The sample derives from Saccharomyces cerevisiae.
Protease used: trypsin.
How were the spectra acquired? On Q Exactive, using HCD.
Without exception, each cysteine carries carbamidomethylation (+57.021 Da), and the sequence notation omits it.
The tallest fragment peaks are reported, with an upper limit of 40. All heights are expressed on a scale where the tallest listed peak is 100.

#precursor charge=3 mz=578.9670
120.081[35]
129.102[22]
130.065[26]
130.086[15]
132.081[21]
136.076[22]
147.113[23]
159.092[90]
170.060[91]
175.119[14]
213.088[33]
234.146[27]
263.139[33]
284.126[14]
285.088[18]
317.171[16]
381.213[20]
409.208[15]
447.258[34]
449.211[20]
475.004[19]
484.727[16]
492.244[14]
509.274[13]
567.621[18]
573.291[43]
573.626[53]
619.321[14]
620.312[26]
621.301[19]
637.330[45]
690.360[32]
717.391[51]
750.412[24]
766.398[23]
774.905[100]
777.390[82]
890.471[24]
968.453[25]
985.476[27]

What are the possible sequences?
WDIRVDEALQQFSK - 0.99

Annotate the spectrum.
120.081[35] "immonium F"
129.102[22] "y1-H2O"
130.065[26] "?"
130.086[15] "y1-NH3"
132.081[21] "?"
136.076[22] "?"
147.113[23] "y1"
159.092[90] "immonium W"
170.060[91] "?"
175.119[14] "?"
213.088[33] "?"
234.146[27] "y2"
263.139[33] "?"
284.126[14] "?"
285.088[18] "?"
317.171[16] "?"
381.213[20] "y3"
409.208[15] "?"
447.258[34] "?"
449.211[20] "b7-NH3++"
475.004[19] "?"
484.727[16] "b8-NH3++"
492.244[14] "y4-NH3"
509.274[13] "y4"
567.621[18] "?"
573.291[43] "precursor-NH3+++"
573.626[53] "precursor-NH3+++ isotope"
619.321[14] "y5-H2O"
620.312[26] "y5-NH3"
621.301[19] "?"
637.330[45] "y5"
690.360[32] "?"
717.391[51] "y12++"
750.412[24] "y6"
766.398[23] "y13-NH3++"
774.905[100] "y13++"
777.390[82] "?"
890.471[24] "?"
968.453[25] "b8-NH3"
985.476[27] "b8"

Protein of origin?
m7GpppN-mRNA hydrolase (DCP2, P53550), residues 85 to 98.

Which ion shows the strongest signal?
That peak, m/z 774.905, is y13++: the last 13 residues (DIRVDEALQQFSK), charge 2+.